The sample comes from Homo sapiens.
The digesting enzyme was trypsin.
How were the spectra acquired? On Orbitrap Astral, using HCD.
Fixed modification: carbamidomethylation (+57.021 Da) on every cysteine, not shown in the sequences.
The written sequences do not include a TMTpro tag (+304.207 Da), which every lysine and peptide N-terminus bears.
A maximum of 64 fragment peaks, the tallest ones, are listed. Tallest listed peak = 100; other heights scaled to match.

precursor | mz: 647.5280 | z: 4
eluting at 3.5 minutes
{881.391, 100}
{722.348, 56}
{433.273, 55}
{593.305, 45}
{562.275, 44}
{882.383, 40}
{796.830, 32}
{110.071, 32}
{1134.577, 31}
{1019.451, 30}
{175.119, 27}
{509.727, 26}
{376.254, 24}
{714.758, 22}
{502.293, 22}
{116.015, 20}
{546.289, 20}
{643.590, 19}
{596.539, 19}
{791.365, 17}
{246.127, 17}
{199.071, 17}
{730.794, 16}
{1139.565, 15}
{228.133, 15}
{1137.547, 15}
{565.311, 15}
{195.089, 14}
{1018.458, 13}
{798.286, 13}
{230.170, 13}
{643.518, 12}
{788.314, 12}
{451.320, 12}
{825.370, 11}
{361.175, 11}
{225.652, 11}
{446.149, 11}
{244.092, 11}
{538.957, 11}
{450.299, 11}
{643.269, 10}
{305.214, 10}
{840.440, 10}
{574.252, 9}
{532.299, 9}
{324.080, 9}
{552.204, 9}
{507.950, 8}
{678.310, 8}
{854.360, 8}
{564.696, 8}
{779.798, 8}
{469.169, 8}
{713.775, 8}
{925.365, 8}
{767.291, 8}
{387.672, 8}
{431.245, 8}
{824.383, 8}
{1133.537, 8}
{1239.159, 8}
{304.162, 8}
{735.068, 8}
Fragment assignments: [(175.119, "y1"), (562.275, "y4"), (824.383, "y6"), (881.391, "y7"), (1018.458, "y8"), (509.727, "y8++"), (574.252, "y9++"), (796.830, "y13++"), (376.254, "b1"), (433.273, "b2"), (593.305, "b3"), (722.348, "b4"), (882.383, "b5"), (730.794, "y12-H2O++"), (788.314, "y13-NH3++"), (565.311, "a3"), (643.269, "prec-NH3++++"), (195.089, "internal-HG"), (228.133, "internal-LN"), (244.092, "internal-NE"), (446.149, "internal-NESD"), (469.169, "internal-SDEH"), (110.071, "Imm-H"), (305.214, "cleaved tag"), (643.518, "prec-NH3++++ 13C")]
Top candidate: AGCECLNESDEHGFDNCLR (almost certain, 99%)
Chemical formula: C97[13C]7H160N30[15N]2O39S3; Theoretical neutral mass: 2586.0858 Da; Explained intensity: 56%; Taxon: Homo sapiens; Stretches of unproven order: N7-D10, F14-D15, N16-L18